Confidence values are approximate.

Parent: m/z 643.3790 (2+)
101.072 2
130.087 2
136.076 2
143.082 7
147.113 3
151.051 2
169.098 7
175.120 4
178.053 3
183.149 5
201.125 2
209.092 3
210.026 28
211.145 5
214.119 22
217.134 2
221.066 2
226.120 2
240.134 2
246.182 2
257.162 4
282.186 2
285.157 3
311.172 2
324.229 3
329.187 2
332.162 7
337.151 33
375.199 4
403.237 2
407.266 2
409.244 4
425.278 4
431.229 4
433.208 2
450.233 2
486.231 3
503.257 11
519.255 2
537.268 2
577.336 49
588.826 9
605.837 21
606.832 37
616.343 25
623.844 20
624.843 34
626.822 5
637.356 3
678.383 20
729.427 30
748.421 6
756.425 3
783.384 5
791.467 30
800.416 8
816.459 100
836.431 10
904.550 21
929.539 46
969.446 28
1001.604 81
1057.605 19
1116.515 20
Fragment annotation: [(130.087, "y1-NH3"), (136.076, "immonium Y"), (143.082, "b2"), (147.113, "y1"), (214.119, "b3"), (240.134, "AAP internal"), (246.182, "y2"), (257.162, "a4"), (285.157, "b4"), (311.172, "AAAP internal"), (324.229, "PLL internal"), (332.162, "PAY internal"), (409.244, "y3"), (425.278, "PLLT internal"), (431.229, "PAYV internal"), (433.208, "TPAY internal"), (577.336, "y5"), (678.383, "y6"), (791.467, "y7"), (904.550, "y8"), (1001.604, "y9")]
What it could be:
#1 AAAAPLLTPAYVK: 0.99
Molecular formula: C61H100N14O16; Error: -0.6 ppm; Backbone bonds with an ion: 10 of 12; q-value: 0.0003; Species: Chlamydomonas reinhardtii
Likely interfering peptide: EPQLSLLQAER (2+, m/z 642.35): y1 175.120, y3 375.199, y4 503.257, y5 616.343, y6 729.427, y7 816.459, y8 929.539, y9 1057.605

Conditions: The specimen is from Chlamydomonas reinhardtii. Conditions of this sample: material: isolated lipid droplets; treatment: nitrogen starvation; genotype: wild type. Proteins were subjected to digestion with trypsin. The measurements were made on Q Exactive HF.